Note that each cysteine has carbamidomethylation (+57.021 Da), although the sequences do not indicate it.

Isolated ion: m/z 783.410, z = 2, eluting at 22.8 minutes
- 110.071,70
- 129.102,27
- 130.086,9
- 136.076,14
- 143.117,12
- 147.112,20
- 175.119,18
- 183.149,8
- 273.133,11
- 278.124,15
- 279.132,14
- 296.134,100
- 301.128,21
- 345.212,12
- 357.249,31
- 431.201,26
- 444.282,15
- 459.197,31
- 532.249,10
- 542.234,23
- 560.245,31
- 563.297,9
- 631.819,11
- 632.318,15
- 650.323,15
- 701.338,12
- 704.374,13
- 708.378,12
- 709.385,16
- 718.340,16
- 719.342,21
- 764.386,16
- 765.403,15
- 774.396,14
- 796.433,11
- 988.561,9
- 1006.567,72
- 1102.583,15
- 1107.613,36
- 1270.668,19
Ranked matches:
- TGHYTPISAGHSPLK 0.99
Modified residues: none
Elemental formula: C70H108N20O21
Explained intensity: 73%
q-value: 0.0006
Stretches of unproven order: T1-G2, P6-I7, S8-H11, P13-L14
Peak identities:
- 110.071,70 imm H
- 129.102,27 y1-H2O
- 130.086,9 y1-NH3
- 136.076,14 imm Y
- 143.117,12 n/a
- 147.112,20 y1
- 175.119,18 n/a
- 183.149,8 n/a
- 273.133,11 internal-HY-CO
- 278.124,15 b3-H2O
- 279.132,14 n/a
- 296.134,100 b3
- 301.128,21 internal-HY
- 345.212,12 n/a
- 357.249,31 y3
- 431.201,26 a4
- 444.282,15 y4
- 459.197,31 b4
- 532.249,10 a5
- 542.234,23 b5-H2O
- 560.245,31 b5
- 563.297,9 n/a
- 631.819,11 n/a
- 632.318,15 n/a
- 650.323,15 n/a
- 701.338,12 n/a
- 704.374,13 y13²⁺
- 708.378,12 n/a
- 709.385,16 n/a
- 718.340,16 n/a
- 719.342,21 n/a
- 764.386,16 n/a
- 765.403,15 n/a
- 774.396,14 prec-H2O²⁺
- 796.433,11 y8
- 988.561,9 y10-H2O
- 1006.567,72 y10
- 1102.583,15 n/a
- 1107.613,36 y11
- 1270.668,19 y12

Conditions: Species: Arabidopsis thaliana. Sample conditions: material: 7-day-old seedling lysate. Cleaved with trypsin. The peptides were measured on Q Exactive HF-X.